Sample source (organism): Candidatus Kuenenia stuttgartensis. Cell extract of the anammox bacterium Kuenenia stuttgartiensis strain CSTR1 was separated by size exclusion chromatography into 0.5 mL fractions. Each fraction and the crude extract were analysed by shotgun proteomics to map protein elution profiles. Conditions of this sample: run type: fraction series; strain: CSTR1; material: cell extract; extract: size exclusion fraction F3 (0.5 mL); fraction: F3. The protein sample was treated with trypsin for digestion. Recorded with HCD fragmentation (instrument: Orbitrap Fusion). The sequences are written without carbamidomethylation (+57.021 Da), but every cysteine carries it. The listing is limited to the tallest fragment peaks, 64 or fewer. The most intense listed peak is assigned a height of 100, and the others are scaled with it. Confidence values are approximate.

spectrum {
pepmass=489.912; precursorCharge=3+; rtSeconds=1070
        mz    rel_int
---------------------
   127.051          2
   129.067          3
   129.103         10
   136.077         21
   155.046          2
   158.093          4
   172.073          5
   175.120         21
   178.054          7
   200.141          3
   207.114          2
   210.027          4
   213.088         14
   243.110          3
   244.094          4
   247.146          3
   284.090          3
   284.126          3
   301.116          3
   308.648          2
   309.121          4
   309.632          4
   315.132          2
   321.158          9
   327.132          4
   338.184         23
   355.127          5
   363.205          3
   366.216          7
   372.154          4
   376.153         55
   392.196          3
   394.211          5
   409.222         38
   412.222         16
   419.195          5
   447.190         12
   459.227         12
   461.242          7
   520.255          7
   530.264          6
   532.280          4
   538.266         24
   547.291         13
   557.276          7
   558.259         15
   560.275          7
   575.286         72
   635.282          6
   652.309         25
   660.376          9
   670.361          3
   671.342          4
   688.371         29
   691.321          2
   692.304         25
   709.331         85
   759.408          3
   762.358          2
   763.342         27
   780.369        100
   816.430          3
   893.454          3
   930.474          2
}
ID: KAPDYIAGNEAYR, secure, 99%
Modified residues: none; Chemical formula: C65H98N18O21; Calculated monoisotopic mass: 1466.7154 Da; Explained intensity: 89%; Bond coverage: 10 of 12; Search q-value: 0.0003; Protein's organism: Kuenenia stuttgartiensis; Order not shown by the fragments: K1-A2, P3-D4
Peak identities: 129.067 (internal AG) | 136.077 (Y immonium) | 158.093 (y1-NH3) | 172.073 (internal GN) | 175.120 (y1) | 200.141 (b2) | 213.088 (internal PD) | 243.110 (internal AGN) | 244.094 (internal NE) | 284.126 (internal APD) | 301.116 (internal GNE) | 315.132 (internal NEA) | 321.158 (y2-NH3) | 338.184 (y2) | 372.154 (internal AGNE) | 376.153 (internal PDY) | 392.196 (y3-NH3) | 394.211 (b4-H2O) | 409.222 (y3) | 412.222 (b4) | 447.190 (internal APDY) | 520.255 (y4-H2O) | 530.264 (b10 2+) | 538.266 (y4) | 547.291 (a5) | 557.276 (b5-H2O) | 558.259 (b5-NH3) | 560.275 (internal PDYIA) | 575.286 (b5) | 635.282 (y5-NH3) | 652.309 (y5) | 660.376 (a6) | 670.361 (b6-H2O) | 671.342 (b6-NH3) | 688.371 (b6) | 691.321 (y6-H2O) | 692.304 (y6-NH3) | 709.331 (y6) | 759.408 (b7) | 762.358 (y7-H2O) | 763.342 (y7-NH3) | 780.369 (y7) | 816.430 (b8) | 893.454 (y8) | 930.474 (b9)